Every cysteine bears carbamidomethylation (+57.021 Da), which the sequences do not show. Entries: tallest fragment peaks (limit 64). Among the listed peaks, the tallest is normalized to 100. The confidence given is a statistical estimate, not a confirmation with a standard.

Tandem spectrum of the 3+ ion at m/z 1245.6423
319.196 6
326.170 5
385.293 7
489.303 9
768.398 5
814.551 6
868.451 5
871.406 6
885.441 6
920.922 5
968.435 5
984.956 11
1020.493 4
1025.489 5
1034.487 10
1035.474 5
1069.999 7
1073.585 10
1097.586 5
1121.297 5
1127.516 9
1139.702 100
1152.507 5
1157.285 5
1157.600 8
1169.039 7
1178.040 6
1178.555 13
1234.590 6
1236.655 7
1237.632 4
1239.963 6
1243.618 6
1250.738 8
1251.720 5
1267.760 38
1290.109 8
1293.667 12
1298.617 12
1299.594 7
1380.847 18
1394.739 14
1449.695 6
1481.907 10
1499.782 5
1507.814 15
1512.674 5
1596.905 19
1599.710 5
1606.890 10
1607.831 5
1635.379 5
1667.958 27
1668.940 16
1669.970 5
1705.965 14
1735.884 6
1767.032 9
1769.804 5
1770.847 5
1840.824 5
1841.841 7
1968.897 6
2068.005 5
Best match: LTSSGYQCASAEKESGLAQVADTLQPEVVLLAVTAK - fairly confident, 90%
Mods: only the fixed ones | Elemental formula: C161H268N42O57S | Error: -0.9 ppm | Share of listed intensity explained: 62% | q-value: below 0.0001 | Taxon: Myxococcus xanthus | Residues the ladder does not order: L1-Q7, C8-E14, G16-L17, P26-V28, V29-L31, A32-V33, T34-K36
Labelled peaks: y3 (319.196), y5 (489.303), y8 (814.551), y11 (1139.702), y12 (1267.760), y13 (1380.847), y14 (1481.907), y15 (1596.905), y16 (1667.958), y17 (1767.032), y29^2 (1499.782), b14 (1512.674), b15 (1599.710), b17 (1769.804), b18 (1840.824), b18^2 (920.922), b19 (1968.897), b19^2 (984.956), b20^2 (1034.487), b21^2 (1069.999), b22^2 (1127.516), b23^2 (1178.040), b24^2 (1234.590), b25^2 (1298.617), y12-17 (1250.738), b20-18^2 (1025.489), b23-18^2 (1169.039), b25-17^2 (1290.109), prec-17^3 (1239.963), PEV internal (326.170), b18 13C (1841.841)

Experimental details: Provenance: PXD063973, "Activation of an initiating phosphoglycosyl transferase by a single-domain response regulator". Sample from Myxococcus xanthus DK 1622. Cells grown exponentially in 1% CTT broth; whole-cell SLS lysis, trypsin digest and DIA, or biotin labelling, streptavidin pull-down and on-bead digest with DDA; nanoLC C18, Orbitrap Exploris 480, HCD. The digest was prepared with trypsin. These are HCD spectra acquired on Orbitrap Exploris 480.